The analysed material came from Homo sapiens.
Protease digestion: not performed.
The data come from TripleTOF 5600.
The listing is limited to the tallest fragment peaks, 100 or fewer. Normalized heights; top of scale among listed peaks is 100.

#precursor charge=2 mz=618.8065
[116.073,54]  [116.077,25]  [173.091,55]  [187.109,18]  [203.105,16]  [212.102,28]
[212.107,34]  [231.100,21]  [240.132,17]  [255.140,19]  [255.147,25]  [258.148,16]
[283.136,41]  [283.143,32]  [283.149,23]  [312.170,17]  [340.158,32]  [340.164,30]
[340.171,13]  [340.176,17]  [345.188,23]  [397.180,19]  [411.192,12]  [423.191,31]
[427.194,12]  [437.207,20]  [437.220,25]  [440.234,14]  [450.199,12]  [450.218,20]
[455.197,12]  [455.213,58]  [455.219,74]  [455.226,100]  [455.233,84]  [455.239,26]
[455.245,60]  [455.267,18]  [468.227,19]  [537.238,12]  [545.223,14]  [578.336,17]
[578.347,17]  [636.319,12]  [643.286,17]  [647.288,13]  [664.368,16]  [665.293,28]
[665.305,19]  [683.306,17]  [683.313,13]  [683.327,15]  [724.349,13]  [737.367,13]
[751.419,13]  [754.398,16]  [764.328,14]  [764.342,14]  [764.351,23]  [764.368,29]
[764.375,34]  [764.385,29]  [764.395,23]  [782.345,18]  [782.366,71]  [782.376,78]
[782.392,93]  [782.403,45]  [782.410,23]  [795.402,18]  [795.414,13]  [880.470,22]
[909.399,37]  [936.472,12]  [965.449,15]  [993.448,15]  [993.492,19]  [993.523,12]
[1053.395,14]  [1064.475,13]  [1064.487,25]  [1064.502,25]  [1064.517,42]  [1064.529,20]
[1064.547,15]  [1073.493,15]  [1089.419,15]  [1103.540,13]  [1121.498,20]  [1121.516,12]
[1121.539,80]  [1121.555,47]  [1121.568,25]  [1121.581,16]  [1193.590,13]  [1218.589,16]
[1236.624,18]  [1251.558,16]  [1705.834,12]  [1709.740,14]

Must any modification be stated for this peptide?
No modification to report.

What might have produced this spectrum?
GPGAGGAGSAVPGGAGP [99%]

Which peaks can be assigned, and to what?
173.091 (y2) | 455.226 (y6) | 212.102 (b3) | 283.143 (b4) | 340.164 (b5) | 397.180 (b6) | 468.227 (b7) | 683.313 (b10) | 782.376 (b11) | 936.472 (b13) | 993.492 (b14) | 1064.517 (b15) | 1121.539 (b16) | 450.218 (b7-H2O) | 665.305 (b10-H2O) | 764.368 (b11-H2O) | 1103.540 (b16-H2O) | 255.147 (a4) | 312.170 (a5) | 258.148 (int SAV)

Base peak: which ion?
The peak at m/z 455.226 is assigned to y6, which represents the last 6 residues (PGGAGP), charge 1+.

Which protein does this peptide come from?
Histone-arginine methyltransferase CARM1 (CARM1, Q86X55), residues 9 to 25.

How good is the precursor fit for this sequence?
Using the theoretical m/z of 618.8020, one obtains an error of +7.3 ppm.

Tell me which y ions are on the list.
y2 and y6.